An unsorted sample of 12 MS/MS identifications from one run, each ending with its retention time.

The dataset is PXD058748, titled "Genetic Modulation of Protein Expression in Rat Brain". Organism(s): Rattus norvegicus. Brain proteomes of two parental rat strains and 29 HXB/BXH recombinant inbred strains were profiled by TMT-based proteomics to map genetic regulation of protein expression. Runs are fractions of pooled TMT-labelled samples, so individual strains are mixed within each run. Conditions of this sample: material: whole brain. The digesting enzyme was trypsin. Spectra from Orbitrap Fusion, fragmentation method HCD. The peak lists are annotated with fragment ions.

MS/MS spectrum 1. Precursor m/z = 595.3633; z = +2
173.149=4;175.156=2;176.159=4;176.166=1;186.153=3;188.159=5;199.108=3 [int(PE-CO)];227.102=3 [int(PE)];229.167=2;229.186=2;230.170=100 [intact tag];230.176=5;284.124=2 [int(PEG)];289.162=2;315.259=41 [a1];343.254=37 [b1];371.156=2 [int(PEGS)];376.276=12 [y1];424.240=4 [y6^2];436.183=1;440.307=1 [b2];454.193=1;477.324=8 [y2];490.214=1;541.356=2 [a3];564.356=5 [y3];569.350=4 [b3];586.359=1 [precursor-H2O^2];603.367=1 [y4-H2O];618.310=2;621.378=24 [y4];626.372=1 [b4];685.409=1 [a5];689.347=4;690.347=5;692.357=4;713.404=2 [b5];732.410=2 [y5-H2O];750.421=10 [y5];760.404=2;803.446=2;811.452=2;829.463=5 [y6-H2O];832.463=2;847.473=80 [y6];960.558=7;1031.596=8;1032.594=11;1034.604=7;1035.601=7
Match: [+229.1629]-LPEGSTK[+229.1629]
Probability correct: 98%
Close rivals: none found
Eluted at 19.9 min

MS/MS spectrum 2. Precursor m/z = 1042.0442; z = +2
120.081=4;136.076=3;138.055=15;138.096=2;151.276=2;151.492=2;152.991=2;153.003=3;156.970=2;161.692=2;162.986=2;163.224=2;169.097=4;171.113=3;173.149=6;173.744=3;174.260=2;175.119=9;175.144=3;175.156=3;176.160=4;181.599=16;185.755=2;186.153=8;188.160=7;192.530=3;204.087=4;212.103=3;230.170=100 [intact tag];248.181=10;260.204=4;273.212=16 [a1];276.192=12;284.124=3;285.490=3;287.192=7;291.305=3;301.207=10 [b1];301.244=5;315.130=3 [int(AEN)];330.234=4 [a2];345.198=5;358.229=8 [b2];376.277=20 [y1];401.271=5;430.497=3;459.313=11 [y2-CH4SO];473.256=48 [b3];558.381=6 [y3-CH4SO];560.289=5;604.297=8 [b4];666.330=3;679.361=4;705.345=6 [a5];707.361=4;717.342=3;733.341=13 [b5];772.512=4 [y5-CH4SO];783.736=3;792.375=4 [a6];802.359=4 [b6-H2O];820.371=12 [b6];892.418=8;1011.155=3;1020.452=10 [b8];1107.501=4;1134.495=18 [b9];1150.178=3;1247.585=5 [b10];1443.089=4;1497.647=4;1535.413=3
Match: [+229.1629]-AGDMESAENILTVM[+15.9949]K[+229.1629]
Probability correct: 99%
Close rivals: none found
Eluted at 42.9 min

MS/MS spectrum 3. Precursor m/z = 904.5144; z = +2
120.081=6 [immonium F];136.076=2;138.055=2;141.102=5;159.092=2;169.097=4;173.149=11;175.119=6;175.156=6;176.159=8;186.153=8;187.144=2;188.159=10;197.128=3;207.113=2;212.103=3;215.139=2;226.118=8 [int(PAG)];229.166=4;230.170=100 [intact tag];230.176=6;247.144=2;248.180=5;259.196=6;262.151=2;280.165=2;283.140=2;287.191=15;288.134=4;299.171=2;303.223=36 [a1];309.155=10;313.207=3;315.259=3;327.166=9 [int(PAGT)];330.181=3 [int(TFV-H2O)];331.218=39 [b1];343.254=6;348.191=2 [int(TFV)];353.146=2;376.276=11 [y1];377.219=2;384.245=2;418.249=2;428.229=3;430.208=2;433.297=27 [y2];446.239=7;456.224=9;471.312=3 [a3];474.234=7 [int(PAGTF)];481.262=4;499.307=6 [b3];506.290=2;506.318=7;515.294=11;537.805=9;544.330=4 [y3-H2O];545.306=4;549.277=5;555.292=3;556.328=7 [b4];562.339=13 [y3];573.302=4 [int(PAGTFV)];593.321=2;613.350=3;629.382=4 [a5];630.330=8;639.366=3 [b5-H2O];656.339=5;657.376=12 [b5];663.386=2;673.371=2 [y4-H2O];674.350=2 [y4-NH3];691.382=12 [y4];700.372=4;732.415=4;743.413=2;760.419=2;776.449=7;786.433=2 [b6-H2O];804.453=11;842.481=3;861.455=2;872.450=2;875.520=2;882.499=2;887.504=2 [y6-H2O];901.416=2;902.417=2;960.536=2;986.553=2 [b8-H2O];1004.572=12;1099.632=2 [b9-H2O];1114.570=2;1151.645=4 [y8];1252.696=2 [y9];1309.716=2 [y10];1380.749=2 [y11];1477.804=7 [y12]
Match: [+229.1629]-TPAGTFVTLEEGK[+229.1629]
Probability correct: 99%
Close rivals: none found
Eluted at 40.6 min

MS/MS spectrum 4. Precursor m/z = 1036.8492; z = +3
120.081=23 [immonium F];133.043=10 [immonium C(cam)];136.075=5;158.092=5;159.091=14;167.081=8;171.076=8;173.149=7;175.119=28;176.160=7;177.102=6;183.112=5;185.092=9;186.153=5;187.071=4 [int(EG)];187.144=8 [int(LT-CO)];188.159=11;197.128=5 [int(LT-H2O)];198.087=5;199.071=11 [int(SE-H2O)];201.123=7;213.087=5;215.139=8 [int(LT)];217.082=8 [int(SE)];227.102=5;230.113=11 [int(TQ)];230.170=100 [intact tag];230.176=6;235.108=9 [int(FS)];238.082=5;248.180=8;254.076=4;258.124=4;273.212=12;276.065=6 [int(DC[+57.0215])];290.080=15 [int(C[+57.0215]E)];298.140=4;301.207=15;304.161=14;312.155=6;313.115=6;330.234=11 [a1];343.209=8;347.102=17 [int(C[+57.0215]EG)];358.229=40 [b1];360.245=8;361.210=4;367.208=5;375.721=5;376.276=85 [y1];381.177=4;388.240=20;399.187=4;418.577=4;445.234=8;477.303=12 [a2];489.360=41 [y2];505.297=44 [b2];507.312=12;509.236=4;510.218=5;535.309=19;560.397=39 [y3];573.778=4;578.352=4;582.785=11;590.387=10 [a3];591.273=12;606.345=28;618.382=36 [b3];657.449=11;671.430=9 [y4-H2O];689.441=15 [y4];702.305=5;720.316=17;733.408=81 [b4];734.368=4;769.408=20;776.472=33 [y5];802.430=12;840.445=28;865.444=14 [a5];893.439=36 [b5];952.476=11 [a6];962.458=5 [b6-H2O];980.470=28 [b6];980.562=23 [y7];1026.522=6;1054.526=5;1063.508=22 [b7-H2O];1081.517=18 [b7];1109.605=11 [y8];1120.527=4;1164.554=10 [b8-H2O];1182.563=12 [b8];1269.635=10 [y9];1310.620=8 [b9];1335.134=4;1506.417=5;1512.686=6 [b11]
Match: [+229.1629]-QFLDC[+57.0215]STTQSDLTLC[+57.0215]EGFSEALK[+229.1629]
Probability correct: 99%
Close rivals: none found
Eluted at 56.6 min

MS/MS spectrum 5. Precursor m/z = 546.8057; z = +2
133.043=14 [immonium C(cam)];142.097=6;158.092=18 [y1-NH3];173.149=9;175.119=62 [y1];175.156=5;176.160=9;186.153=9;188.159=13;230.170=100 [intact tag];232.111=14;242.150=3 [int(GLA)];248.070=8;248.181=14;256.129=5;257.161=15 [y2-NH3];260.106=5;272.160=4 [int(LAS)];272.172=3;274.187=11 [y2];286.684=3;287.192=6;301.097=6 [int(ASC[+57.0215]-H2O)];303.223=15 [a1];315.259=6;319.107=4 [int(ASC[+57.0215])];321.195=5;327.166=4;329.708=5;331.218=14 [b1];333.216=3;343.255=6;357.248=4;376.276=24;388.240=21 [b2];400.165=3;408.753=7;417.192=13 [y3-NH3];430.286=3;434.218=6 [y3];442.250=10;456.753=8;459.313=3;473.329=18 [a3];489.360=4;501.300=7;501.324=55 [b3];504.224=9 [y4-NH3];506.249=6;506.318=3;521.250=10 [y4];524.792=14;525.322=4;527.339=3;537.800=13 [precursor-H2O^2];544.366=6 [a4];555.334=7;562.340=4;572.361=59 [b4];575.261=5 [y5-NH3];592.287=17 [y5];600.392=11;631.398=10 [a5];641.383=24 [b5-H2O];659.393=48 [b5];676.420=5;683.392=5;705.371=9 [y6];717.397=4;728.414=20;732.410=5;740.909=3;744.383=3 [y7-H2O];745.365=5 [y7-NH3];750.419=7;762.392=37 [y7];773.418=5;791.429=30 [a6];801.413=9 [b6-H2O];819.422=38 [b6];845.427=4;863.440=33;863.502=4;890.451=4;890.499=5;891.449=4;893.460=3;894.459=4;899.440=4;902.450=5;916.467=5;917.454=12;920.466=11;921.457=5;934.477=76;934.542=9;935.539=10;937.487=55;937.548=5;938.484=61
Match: [+229.1629]-TGLASC[+57.0215]VR
Probability correct: 99%
Close rivals: none found
Eluted at 17.0 min

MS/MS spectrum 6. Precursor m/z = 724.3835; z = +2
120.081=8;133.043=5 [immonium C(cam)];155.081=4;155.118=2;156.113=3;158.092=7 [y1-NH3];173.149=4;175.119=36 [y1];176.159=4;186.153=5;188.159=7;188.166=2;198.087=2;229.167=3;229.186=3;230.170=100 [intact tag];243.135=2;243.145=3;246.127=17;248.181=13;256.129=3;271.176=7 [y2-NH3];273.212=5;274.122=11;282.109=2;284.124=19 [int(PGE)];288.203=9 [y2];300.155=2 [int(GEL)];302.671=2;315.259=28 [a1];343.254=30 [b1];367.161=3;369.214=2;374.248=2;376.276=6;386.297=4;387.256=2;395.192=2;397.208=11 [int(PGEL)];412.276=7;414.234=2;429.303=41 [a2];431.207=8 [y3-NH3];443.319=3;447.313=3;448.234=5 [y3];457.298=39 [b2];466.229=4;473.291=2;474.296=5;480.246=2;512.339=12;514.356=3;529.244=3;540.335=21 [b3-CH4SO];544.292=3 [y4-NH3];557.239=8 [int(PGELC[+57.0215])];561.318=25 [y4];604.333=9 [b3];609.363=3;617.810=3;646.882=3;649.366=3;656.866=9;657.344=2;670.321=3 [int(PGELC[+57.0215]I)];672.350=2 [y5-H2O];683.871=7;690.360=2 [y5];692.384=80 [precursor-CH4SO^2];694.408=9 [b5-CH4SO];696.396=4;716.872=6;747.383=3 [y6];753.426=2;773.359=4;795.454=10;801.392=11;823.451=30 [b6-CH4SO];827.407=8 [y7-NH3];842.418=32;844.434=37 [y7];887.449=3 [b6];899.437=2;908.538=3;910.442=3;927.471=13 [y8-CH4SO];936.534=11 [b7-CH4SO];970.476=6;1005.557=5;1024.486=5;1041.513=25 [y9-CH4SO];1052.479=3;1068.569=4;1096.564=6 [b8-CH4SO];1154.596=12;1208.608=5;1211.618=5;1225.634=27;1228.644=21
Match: [+229.1629]-LNM[+15.9949]PGELC[+57.0215]IR
Probability correct: 99%
Close rivals: none found
Eluted at 31.1 min

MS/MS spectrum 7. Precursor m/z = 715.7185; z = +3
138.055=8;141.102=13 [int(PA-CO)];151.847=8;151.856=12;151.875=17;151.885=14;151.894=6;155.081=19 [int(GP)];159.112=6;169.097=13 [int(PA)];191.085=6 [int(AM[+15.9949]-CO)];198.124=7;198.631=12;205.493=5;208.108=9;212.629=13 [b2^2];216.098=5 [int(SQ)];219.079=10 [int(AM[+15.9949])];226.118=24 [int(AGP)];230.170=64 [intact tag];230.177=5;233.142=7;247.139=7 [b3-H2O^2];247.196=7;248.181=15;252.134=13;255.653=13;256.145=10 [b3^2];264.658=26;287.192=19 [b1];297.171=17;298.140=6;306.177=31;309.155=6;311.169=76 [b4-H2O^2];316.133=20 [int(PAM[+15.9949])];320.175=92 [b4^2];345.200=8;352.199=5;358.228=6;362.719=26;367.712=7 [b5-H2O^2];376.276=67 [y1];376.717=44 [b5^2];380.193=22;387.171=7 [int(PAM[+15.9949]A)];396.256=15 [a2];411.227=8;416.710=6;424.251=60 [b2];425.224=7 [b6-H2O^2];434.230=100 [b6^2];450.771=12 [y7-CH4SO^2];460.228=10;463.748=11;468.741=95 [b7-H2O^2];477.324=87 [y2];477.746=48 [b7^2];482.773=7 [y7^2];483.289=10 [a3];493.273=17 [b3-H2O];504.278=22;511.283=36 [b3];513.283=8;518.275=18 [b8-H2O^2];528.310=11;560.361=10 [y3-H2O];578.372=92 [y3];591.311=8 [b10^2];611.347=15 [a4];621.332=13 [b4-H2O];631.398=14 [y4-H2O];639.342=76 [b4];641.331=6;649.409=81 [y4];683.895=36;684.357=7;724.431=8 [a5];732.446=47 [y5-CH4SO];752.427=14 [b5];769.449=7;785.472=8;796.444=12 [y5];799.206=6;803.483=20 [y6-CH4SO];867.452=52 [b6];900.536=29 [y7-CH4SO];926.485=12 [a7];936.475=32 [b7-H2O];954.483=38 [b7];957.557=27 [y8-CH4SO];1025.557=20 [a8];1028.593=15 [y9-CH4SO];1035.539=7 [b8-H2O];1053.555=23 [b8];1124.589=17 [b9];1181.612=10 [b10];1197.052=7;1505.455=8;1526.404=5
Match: [+229.1629]-GHSQIDSVAGPAM[+15.9949]ATTK[+229.1629]
Probability correct: 99%
Close rivals: none found
Eluted at 19.7 min

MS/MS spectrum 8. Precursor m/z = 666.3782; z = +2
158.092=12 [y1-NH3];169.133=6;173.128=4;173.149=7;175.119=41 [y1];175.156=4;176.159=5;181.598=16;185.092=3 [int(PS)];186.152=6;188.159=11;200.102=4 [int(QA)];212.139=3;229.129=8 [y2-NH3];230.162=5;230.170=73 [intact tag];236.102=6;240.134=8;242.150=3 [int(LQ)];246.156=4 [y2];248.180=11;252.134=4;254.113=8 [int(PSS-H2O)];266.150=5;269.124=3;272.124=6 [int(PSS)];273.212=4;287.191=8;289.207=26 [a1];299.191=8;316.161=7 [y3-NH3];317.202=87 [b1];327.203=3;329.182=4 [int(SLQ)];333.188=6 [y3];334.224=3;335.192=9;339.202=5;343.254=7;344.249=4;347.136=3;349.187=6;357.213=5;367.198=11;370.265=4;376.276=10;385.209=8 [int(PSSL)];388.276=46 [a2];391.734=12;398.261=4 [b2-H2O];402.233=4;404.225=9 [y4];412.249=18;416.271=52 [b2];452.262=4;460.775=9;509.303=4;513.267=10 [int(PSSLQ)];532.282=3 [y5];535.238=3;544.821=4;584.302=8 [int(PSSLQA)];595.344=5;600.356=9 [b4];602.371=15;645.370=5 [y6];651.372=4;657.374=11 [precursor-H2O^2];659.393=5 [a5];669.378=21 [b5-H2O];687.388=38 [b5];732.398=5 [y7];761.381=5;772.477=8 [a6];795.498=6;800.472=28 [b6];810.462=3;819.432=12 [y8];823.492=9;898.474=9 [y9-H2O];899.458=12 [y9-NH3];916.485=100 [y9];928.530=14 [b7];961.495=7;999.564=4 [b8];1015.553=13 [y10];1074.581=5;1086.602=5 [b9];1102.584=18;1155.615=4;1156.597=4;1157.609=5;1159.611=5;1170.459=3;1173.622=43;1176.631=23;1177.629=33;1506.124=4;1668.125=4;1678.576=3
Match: [+229.1629]-SVPSSLQASAR
Probability correct: 99%
Close rivals: none found
Eluted at 20.0 min

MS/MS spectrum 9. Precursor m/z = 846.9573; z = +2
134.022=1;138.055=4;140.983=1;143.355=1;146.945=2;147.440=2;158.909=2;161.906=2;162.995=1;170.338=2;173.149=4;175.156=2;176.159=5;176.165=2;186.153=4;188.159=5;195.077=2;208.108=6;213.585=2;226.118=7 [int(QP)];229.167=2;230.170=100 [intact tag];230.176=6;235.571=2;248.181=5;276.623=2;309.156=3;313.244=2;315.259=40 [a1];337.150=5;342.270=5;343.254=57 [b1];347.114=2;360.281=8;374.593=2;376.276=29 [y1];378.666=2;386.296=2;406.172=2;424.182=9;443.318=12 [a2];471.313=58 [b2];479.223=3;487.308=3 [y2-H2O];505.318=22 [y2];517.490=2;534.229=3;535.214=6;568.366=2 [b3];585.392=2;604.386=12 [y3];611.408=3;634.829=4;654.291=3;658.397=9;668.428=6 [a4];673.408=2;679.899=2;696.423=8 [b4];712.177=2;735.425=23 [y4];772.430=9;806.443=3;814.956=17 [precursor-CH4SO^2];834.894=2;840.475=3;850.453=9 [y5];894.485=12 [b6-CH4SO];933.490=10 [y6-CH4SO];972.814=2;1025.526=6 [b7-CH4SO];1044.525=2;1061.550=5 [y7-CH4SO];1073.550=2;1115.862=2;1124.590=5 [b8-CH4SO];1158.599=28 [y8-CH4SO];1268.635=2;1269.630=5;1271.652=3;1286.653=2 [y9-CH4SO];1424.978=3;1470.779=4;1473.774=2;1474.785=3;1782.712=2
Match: [+229.1629]-IQPQM[+15.9949]DMVEK[+229.1629]
Probability correct: 99%
Close rivals: none found
Eluted at 28.1 min

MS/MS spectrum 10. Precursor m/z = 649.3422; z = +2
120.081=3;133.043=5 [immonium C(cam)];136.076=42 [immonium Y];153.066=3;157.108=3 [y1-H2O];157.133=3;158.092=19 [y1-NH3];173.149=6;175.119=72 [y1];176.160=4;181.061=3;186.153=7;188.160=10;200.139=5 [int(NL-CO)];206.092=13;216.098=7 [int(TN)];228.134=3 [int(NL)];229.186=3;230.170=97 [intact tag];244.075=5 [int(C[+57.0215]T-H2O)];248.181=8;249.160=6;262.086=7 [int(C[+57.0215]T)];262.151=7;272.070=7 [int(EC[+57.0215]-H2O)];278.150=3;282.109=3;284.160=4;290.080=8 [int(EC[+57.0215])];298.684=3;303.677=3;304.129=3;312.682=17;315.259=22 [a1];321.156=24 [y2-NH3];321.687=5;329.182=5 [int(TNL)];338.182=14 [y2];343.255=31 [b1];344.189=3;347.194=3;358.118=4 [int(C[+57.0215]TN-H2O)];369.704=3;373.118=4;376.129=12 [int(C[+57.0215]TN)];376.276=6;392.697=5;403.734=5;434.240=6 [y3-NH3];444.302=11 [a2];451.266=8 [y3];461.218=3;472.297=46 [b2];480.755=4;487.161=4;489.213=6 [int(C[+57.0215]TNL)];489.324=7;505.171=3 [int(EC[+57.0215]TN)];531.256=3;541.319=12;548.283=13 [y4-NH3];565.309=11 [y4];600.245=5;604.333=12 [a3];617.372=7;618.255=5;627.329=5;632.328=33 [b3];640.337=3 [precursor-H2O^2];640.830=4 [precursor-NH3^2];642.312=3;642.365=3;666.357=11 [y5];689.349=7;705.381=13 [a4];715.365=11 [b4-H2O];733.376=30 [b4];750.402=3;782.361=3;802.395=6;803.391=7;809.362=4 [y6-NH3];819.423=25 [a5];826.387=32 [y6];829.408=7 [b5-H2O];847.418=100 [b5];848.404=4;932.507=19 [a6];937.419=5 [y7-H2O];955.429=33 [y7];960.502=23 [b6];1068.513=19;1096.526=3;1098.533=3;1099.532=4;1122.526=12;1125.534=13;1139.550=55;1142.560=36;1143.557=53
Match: [+229.1629]-LEC[+57.0215]TNLYR
Probability correct: 99%
Close rivals: none found
Eluted at 27.4 min

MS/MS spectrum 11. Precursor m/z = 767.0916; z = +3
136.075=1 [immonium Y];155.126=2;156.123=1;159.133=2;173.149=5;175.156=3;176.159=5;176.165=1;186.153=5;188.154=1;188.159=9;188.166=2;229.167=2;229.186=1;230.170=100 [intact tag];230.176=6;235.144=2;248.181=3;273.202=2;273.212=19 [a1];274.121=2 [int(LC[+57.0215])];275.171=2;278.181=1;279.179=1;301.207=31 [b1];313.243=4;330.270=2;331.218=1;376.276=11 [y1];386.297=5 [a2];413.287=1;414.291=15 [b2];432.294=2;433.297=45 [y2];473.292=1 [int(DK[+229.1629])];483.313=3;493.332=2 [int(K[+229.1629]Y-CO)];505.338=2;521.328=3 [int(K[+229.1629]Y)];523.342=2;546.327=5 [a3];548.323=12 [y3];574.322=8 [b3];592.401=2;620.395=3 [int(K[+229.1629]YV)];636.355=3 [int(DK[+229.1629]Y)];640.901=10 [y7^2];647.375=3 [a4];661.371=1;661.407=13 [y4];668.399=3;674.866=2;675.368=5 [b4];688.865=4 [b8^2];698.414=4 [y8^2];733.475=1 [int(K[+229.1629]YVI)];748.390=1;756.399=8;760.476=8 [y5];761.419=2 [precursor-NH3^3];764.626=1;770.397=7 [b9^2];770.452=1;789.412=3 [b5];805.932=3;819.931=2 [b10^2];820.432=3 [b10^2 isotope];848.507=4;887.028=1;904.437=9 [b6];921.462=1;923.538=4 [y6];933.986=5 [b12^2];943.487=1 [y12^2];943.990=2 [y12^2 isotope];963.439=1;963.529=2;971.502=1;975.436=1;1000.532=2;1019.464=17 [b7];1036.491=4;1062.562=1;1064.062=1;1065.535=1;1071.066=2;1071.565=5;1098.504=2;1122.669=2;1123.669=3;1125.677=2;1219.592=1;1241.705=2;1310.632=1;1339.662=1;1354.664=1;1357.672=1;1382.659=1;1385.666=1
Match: [+229.1629]-ALC[+57.0215]TNDDK[+229.1629]YVIDGK[+229.1629]
Probability correct: 99%
Close rivals: none found
Eluted at 32.8 min

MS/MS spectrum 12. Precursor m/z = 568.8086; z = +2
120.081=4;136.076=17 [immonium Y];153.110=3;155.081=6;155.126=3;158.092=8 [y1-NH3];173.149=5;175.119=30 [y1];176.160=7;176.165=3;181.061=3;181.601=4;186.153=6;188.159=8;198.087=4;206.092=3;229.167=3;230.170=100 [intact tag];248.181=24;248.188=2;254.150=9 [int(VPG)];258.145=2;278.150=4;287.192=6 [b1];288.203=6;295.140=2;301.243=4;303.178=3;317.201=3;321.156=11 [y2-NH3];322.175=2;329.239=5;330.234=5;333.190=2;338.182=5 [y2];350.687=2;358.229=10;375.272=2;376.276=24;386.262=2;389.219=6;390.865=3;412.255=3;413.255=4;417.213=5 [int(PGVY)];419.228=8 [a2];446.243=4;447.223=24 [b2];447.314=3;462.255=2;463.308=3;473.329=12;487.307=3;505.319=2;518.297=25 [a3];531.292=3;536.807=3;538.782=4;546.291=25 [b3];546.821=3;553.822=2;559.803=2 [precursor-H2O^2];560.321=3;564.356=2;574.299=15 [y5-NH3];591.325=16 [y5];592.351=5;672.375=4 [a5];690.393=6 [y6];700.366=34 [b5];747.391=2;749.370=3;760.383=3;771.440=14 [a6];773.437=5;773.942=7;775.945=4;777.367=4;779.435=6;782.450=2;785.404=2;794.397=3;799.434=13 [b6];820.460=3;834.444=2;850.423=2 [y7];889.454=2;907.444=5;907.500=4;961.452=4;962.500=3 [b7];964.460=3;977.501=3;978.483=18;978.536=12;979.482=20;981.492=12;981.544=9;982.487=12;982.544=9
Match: [+229.1629]-GC[+57.0215]VPGVYR
Probability correct: 99%
Close rivals: none found
Eluted at 19.9 min